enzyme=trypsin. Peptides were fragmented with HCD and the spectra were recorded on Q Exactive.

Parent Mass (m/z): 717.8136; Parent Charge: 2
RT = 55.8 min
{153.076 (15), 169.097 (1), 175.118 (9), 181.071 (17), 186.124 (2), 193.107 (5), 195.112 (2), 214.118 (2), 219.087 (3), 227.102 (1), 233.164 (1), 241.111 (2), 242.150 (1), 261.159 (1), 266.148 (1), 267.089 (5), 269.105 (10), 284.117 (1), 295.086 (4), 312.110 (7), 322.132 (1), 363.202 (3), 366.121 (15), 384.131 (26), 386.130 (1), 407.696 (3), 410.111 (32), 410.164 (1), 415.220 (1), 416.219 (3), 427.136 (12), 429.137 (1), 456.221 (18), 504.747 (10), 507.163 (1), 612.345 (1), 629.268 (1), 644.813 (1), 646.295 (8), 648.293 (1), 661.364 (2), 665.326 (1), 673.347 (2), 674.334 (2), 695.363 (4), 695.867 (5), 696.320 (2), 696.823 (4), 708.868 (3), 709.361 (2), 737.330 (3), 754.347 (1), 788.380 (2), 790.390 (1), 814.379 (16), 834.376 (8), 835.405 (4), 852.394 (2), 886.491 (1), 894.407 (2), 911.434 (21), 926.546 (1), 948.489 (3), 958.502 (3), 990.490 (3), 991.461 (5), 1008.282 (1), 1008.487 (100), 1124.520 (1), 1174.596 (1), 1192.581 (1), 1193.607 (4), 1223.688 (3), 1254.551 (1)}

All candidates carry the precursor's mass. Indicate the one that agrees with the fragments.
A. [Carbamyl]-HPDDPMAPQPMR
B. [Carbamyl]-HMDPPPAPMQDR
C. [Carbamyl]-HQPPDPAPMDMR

Best fit: B
Matched b and y ion counts: 3 for A, 12 for B and 3 for C.

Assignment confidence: probable, 90%
Fragment annotation:
1008.487 y9
911.434 y8
456.221 y8 2+
181.071 b1
814.379 y7
153.076 a1
427.136 b3
504.747 y9 2+
175.118 y1
646.295 y5
312.110 b2
991.461 y9-NH3
363.202 int(PPPA)
407.696 y7 2+
894.407 y8-NH3
195.112 int(PP)
629.268 y5-NH3
169.097 int(PA)
266.148 int(PPA)
1254.551 y11
284.117 a2